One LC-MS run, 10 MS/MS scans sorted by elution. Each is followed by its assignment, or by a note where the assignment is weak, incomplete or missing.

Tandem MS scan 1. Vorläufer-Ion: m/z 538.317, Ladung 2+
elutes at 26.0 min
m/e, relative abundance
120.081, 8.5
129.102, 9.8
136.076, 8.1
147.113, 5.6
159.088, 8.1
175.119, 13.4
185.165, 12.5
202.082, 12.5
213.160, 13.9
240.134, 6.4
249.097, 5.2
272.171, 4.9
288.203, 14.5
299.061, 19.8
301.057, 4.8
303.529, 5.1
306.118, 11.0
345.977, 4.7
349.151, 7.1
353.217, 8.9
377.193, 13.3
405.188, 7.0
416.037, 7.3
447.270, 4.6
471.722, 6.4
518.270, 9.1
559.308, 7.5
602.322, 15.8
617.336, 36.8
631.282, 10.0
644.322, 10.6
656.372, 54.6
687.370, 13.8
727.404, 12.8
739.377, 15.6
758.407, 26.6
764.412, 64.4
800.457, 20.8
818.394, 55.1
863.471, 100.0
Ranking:
1. VIVFVNTQR (prob. 0.95)
PTMs: none; Matched intensity: 38%; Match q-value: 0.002; Residues whose order the peaks leave open: V1-I2, N6-Q8
Peak assignments: 175.12 = y1, 518.27 = y4, 617.34 = y5, 764.41 = y6, 863.47 = y7, 213.16 = b2, 185.17 = a2, 120.08 = imm(F)

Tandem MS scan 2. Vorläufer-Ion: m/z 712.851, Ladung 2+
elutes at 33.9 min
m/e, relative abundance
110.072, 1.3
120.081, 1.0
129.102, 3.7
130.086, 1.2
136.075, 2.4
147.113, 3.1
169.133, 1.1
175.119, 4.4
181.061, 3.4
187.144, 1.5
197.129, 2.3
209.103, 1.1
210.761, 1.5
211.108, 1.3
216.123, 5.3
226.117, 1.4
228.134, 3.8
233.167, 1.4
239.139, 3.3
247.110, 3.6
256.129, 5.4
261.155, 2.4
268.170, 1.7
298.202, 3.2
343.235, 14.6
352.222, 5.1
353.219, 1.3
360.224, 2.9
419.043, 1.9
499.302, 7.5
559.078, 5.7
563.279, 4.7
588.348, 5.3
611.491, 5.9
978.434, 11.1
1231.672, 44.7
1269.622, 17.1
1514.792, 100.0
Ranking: not identified

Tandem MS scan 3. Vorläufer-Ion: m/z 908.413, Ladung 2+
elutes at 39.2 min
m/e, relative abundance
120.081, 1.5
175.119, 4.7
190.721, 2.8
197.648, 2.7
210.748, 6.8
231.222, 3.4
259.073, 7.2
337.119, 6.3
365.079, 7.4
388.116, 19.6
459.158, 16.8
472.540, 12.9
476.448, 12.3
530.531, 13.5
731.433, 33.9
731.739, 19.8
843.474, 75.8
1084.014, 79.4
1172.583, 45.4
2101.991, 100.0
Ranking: unknown

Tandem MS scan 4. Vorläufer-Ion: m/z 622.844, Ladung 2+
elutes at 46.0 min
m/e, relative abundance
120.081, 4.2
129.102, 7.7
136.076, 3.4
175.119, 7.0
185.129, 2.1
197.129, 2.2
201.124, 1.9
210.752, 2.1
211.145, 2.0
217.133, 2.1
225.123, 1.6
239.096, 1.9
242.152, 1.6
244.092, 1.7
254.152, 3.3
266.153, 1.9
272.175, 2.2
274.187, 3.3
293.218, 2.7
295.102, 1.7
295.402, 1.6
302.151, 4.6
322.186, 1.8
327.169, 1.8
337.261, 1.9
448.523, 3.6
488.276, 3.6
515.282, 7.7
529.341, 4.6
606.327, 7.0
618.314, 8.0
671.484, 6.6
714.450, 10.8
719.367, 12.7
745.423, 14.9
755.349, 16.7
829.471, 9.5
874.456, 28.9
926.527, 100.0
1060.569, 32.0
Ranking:
1. LASVESELGALR (prob. 0.75)
Peak assignments: 175.12 = y1, 529.34 = y5, 745.42 = y7, 874.46 = y8, 1060.57 = y10, 185.13 = b2, 254.15 = b3-H2O, 242.15 = internal-LGA

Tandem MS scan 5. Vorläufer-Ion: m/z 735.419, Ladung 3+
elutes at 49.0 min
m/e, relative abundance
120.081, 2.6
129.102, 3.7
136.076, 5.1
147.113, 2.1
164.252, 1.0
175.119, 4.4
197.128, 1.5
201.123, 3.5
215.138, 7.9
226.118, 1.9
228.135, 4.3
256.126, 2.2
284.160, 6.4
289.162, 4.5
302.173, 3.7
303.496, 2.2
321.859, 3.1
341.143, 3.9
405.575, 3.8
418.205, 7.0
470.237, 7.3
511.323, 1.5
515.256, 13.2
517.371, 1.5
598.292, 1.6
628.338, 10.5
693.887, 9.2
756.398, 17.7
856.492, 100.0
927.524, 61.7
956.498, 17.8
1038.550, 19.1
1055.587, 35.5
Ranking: unidentified

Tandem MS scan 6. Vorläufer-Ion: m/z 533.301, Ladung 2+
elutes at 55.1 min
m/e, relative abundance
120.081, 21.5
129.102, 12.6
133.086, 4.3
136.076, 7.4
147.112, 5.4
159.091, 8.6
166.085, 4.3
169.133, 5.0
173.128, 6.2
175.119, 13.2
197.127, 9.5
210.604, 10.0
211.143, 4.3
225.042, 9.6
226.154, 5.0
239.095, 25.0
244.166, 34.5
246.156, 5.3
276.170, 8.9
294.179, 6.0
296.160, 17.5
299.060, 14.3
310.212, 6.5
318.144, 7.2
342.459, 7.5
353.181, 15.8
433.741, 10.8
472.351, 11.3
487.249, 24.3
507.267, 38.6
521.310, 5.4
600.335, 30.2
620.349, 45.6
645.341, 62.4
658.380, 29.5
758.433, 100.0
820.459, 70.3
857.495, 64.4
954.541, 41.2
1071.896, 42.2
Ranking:
1. [Gln->pyro-Glu]-QIAGLIGADPK (prob. 0.99)
PTMs: cyclisation to pyroglutamate on the N-terminus; Matched intensity: 18%; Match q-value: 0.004; Residues whose order the peaks leave open: Q1-A3, G7-D9
Peak assignments: 147.11 = y1, 244.17 = y2, 487.25 = y5, 600.34 = y6, 296.16 = b3, 353.18 = b4, 129.10 = y1-H2O, 226.15 = y2-H2O, 197.13 = a2

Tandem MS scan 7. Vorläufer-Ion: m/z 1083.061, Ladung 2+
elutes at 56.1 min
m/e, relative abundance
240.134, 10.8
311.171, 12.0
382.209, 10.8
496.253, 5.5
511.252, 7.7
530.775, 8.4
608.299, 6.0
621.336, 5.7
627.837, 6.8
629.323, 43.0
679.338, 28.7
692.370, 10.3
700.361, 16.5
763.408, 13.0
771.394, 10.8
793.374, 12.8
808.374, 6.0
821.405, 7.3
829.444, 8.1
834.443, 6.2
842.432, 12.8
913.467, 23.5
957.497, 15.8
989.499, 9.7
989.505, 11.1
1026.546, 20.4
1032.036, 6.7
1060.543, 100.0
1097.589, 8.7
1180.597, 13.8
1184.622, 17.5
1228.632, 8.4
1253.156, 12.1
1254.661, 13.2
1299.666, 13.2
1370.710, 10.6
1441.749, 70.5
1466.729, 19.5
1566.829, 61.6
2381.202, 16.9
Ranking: no peptide assigned

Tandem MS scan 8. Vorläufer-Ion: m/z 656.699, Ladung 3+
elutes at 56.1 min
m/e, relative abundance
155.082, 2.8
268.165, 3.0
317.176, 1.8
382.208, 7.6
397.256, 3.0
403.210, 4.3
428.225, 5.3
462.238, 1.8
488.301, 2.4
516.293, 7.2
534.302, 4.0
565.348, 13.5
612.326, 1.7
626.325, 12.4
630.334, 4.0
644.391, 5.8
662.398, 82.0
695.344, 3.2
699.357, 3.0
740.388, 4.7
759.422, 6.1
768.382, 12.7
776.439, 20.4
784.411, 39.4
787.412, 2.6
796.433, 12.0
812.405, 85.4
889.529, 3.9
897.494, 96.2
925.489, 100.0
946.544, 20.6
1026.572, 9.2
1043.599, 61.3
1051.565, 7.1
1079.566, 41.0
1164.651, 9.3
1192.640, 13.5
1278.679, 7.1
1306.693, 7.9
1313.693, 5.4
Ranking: no reliable match

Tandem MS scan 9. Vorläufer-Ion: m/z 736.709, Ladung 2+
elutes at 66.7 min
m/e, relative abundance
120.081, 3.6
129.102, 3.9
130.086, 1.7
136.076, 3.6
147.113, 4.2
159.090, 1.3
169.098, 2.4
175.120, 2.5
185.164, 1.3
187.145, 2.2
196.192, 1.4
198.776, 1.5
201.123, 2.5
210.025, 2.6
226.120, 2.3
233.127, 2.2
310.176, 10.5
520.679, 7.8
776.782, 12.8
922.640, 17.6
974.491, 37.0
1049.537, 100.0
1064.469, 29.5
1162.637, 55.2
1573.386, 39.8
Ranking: not identified

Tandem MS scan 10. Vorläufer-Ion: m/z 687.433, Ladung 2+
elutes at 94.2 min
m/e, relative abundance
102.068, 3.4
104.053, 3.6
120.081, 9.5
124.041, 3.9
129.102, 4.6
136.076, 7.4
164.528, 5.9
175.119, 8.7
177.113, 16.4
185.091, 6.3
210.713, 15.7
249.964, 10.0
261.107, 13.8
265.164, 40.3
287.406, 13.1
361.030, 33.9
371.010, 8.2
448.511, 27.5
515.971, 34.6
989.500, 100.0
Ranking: unknown

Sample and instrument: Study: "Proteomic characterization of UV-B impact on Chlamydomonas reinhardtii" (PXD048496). The sample was obtained from Chlamydomonas reinhardtii. The sample: material: cells, membrane-enriched pellet; treatment: UV-B; time: 16 h; medium: High Salt Medium. Enzyme: trypsin. What were the spectra measured on? Q Exactive HF.